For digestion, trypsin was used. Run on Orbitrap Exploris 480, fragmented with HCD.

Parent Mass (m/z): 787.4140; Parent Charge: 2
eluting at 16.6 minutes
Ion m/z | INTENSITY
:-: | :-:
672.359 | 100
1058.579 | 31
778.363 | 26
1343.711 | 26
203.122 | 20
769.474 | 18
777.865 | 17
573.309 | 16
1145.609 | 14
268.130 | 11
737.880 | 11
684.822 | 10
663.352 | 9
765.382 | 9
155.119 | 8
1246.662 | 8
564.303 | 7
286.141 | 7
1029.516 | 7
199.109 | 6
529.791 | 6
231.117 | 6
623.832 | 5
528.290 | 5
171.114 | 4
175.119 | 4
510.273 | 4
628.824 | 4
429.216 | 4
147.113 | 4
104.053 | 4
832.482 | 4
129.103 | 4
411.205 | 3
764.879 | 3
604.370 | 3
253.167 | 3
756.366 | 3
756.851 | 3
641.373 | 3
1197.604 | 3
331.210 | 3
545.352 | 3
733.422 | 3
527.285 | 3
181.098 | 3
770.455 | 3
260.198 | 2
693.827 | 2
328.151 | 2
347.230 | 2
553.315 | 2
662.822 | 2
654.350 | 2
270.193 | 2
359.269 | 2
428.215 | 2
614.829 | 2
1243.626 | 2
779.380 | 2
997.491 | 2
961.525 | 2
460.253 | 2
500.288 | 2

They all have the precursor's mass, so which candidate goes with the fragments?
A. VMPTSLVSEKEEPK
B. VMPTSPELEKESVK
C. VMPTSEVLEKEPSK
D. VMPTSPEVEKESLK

Choose D, VMPTSPEVEKESLK.

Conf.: 0.99
Identified fragments: 104.053: Imm-M, 129.103: y1-H2O+, 147.113: y1+, 171.114: PT-CO internal, 181.098: PT-H2O internal, 199.109: PT internal, 203.122: a2+, 231.117: b2+, 260.198: y2+, 268.130: PTS-H2O internal, 286.141: PTS internal, 347.230: y3+, 411.205: b4-H2O+, 429.216: b4+, 529.791: y9++, 564.303: y10-H2O++, 573.309: y10++, 604.370: y5+, 614.829: y11-H2O++, 623.832: y11++, 663.352: y12-H2O++, 672.359: y12++, 737.880: y13++, 832.482: y7+, 961.525: y8+, 1058.579: y9+, 1145.609: y10+, 1246.662: y11+, 1343.711: y12+